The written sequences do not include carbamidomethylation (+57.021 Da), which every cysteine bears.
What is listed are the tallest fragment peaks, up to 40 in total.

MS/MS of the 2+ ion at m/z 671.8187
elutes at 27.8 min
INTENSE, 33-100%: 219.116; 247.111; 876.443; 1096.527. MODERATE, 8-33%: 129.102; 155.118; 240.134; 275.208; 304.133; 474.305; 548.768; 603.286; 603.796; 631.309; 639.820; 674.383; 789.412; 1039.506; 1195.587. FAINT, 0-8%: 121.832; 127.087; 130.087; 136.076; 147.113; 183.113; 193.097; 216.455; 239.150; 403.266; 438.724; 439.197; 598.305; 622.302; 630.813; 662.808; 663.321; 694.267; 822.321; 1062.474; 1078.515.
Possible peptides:
1) M[Oxidation]VGYSDAEAQKK: 99%
Modifications: oxidation on M1
Error: -0.5 ppm
Explained intensity: 80%
Backbone bonds with an ion: 10 of 11
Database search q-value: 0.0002
Source protein: Endopeptidase PepO (pepO, D8DUH8)
Residues: 203-214
Precursor neutral mass: 1341.623 Da
Residues the ladder does not order: A7-E8
Fragment matches: y1 +K 147.113 | y2 +K 275.208 | y3 +Q 403.266 | y4 +A 474.305 | y6 +AE 674.383 | y7 +D 789.412 | y8 +S 876.443 | y8++ 438.724 | y9 +Y 1039.506 | y10 +G 1096.527 | y10++ 548.768 | y11 +V 1195.587 | y11++ 598.305 | b2 +M[Oxidation]V 247.111 | b3 +G 304.133 | y1-H2O 129.102 | y1-NH3 130.087 | y10-H2O 1078.515 | b2-CH4SO 183.113 | b3-CH4SO 240.134 | a2 219.116 | parent-CH4SO++ 639.820 | parent-H2O++ 662.808 | imm. Y 136.076

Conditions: The origin of the sample is Segatella baroniae B14. Prevotella bryantii B14 was grown anaerobically with or without monensin (ethanol vehicle control) and sampled over 72 h for label-free proteomics. The design compares monensin-treated and control cultures across time points, with triplicate cultures. Protein extraction, SDS-PAGE, in-gel tryptic digest, STAGE tips; nano-LC (C18, 110 min gradient) on Q Exactive HF-X, label-free quantification with MaxQuant. Conditions of this sample: strain: B14; material: cells; medium: M2-B. Proteins were proteolysed with trypsin. Ions fragmented via HCD.